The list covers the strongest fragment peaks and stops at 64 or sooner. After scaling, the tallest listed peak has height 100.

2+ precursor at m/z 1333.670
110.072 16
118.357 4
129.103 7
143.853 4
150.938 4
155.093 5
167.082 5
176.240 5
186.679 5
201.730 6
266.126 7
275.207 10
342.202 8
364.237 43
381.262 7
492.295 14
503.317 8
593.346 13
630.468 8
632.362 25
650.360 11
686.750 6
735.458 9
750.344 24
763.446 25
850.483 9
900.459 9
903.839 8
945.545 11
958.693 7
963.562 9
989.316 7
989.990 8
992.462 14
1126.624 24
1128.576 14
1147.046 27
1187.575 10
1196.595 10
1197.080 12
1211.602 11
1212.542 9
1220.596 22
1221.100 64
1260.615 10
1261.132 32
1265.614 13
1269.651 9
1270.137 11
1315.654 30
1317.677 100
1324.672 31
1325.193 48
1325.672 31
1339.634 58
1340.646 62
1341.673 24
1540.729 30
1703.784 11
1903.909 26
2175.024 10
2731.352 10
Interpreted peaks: y2 +KK = 275.207; y4 +EV = 503.317; y5 +E = 632.362; y9 = 1128.576; y10 +H = 1265.614; y13 +STS = 1540.729; y14 +Y = 1703.784; y16 +SL = 1903.909; y19 +TGL = 2175.024; y21^2 +HQ = 1220.596; b3 +LLH = 364.237; b4 +Q = 492.295; b5 +T = 593.346; b6 +G = 650.360; b7 +L = 763.446; b8 +S = 850.483; b9 +L = 963.562; b10 +Y = 1126.624; b20^2 = 1147.046; b21^2 +V = 1196.595; b22^2 +K = 1260.615; y1-H2O = 129.103; y21-H2O^2 = 1211.602; b9-H2O = 945.545; b21-H2O^2 = 1187.575; precursor-H2O^2 = 1324.672; immonium H = 110.072
Best hit: LLHQTGLSLYSTSHGFYEEEVKK - 90%
Modified residues: none | Chemical formula: C121H184N30O38 | Calculated mass: 2665.3388 Da | Share of listed intensity explained: 40% | Bonds covered: 16 of 22 | Protein: Ethylmalonyl-CoA decarboxylase (ECHDC1, Q9NTX5) | Residues: 23-45

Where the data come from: The sample was obtained from Homo sapiens. Digest: trypsin. Method used for fragmentation: HCD.